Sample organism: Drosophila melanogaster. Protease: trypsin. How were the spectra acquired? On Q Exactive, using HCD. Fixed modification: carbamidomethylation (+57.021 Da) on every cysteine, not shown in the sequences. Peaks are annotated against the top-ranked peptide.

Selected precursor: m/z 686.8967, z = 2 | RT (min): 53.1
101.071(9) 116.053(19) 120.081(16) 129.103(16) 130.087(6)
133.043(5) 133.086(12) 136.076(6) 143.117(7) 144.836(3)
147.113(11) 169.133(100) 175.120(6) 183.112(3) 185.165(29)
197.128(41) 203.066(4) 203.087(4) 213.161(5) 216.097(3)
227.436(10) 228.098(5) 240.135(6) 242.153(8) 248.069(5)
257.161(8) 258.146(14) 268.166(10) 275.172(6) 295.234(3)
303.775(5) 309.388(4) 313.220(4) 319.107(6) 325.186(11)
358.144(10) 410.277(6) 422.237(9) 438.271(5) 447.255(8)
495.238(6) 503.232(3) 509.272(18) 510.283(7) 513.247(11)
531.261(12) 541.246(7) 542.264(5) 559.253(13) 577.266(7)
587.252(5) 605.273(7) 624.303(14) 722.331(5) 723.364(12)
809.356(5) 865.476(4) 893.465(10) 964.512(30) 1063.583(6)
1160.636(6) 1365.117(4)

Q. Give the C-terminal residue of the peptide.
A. Lysine, written K.

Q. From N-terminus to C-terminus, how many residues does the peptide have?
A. It has 13 residues.

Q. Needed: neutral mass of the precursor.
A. 1371.779 Da, i.e. (m/z − 1.00728) × 2.

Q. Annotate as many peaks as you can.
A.
- y1, 147.11
- y2, 275.17
- y3, 422.24
- y4, 509.27
- y5, 624.30
- y6, 723.36
- y8, 893.47
- y9, 964.51
- y10, 1063.58
- y11, 1160.64
- b2, 213.16
- y1-H2O, 129.10
- y1-NH3, 130.09
- y2-H2O, 257.16
- y2-NH3, 258.15
- a2, 185.17
- internal-PVA, 268.17
- internal-PVAG, 325.19
- internal-PVAGL, 438.27
- Imm-Q, 101.07
- Imm-F, 120.08

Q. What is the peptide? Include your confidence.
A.
  LVPVAGLVDSFQK (very high, 99%)